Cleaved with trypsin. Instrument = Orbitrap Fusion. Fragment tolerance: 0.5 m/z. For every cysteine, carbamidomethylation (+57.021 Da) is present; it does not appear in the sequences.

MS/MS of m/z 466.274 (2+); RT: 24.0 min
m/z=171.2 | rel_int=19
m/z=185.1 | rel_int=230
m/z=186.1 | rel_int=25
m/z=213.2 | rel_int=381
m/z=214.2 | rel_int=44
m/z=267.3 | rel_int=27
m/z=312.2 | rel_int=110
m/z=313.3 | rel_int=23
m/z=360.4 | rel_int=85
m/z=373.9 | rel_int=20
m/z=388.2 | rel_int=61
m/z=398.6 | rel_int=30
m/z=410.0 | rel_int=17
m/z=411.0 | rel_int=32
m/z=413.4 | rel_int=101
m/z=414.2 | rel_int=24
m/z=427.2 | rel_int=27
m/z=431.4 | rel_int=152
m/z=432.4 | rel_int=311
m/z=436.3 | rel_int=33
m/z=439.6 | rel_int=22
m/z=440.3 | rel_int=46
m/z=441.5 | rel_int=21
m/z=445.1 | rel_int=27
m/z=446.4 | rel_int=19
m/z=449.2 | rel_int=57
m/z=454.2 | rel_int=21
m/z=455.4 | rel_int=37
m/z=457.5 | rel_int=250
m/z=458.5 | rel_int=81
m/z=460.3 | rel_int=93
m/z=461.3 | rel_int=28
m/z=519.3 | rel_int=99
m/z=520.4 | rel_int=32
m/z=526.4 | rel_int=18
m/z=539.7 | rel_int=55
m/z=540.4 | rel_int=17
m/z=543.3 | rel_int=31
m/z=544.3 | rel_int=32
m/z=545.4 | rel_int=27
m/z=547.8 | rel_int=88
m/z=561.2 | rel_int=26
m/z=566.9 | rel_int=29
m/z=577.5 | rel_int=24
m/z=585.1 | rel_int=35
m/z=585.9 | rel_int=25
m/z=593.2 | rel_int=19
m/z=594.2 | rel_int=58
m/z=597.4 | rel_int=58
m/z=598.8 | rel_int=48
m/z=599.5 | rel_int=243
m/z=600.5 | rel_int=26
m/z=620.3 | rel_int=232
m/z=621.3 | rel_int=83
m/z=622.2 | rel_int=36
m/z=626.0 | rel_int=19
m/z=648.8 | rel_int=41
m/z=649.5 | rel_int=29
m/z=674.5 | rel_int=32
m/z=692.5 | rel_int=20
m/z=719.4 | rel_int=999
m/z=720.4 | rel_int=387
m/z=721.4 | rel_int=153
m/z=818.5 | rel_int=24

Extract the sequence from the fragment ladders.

A neutral mass of 930.533 Da follows from the precursor at m/z 466.274 with charge 2+.

y series | from C-terminus | start H2O + H+ (19.018):
y? 388.2: +369.2 = residues not identified by this step
y? 519.3: +131.1 = M
y? 620.3: +101.0 = T
y? 719.4: +99.1 = V
y? 818.5: +99.1 = V
From the last y ion to the intact peptide (MH+): 113.0 = L/I

Beginning at a proton (1.007), read the b ions from the N-terminus:
b2 213.2: +212.2 = maybe D + P, or L/I + V; order not shown
b3 312.2: +99.0 = V
b4 413.4: +101.2 = T
b5 544.3: +130.9 = M
From the last b ion to the whole peptide (MH+ - H2O): 369.2 = residues not identified by this step

That gives LVVTM{369.2}; these steps do not settle the rest. L is written for L/I.

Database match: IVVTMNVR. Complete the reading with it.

369.2 Da is NVR, whose residues add up to 369.212.
Total: 930.532 Da calculated, 930.533 Da from the precursor.

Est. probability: 99%
Fragment ions:
388.2: y3
519.3: y4
620.3: y5
719.4: y6
360.4: y6(2+)
818.5: y7
213.2: b2
312.2: b3
413.4: b4
544.3: b5
185.1: a2
457.5: p-H2O(2+)
520.4: y4 13C
621.3: y5 13C
720.4: y6 13C